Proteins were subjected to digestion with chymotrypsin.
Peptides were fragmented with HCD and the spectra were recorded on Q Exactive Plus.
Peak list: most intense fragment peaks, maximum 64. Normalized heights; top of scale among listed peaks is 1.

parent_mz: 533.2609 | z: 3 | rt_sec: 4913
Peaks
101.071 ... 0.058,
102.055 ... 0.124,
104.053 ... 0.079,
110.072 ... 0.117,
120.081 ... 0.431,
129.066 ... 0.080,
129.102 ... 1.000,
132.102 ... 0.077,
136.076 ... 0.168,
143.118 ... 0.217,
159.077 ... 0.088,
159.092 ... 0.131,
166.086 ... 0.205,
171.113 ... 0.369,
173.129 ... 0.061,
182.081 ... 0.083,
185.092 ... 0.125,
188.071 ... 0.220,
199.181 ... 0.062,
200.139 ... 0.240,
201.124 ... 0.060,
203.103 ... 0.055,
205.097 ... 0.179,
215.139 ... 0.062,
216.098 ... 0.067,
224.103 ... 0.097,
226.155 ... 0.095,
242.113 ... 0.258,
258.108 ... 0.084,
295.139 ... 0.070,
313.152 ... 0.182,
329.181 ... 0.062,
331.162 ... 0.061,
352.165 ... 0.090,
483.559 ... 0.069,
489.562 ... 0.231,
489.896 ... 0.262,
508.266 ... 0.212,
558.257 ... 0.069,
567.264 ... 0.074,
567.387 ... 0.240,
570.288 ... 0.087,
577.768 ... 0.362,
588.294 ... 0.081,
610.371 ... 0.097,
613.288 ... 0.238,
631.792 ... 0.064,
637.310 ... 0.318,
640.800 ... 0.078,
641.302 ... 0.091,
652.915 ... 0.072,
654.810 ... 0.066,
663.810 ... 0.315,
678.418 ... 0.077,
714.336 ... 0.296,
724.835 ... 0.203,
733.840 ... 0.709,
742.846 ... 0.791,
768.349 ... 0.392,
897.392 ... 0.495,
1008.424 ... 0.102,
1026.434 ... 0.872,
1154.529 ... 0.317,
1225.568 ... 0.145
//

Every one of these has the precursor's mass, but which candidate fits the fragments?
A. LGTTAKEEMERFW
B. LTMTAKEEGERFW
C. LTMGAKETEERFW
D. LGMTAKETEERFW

Pick A, LGTTAKEEMERFW. Matching b and y ions: 15 for A, 6 for B, 6 for C and 7 for D.

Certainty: confident
Fragment assignments: 1026.43 [y7]; 742.85 [y12^2]; 733.84 [y12-H2O^2]; 897.39 [y6]; 120.08 [Imm-F]; 768.35 [y5]; 171.11 [b2]; 577.77 [y8^2]; 637.31 [y4]; 1154.53 [y8]; 663.81 [y10^2]; 714.34 [y11^2]; 200.14 [internal-AK]; 613.29 [y9^2]; 143.12 [a2]; 508.27 [y3]; 205.10 [y1]; 1225.57 [y9]; 159.09 [Imm-W]; 185.09 [internal-TT-H2O]; 102.06 [Imm-E]; 1008.42 [y7-H2O]; 352.17 [y2]; 159.08 [internal-GT]; 104.05 [Imm-M]; 654.81 [y10-H2O^2]; 329.18 [internal-AKE]; 331.16 [internal-GTTA]; 203.10 [internal-TT]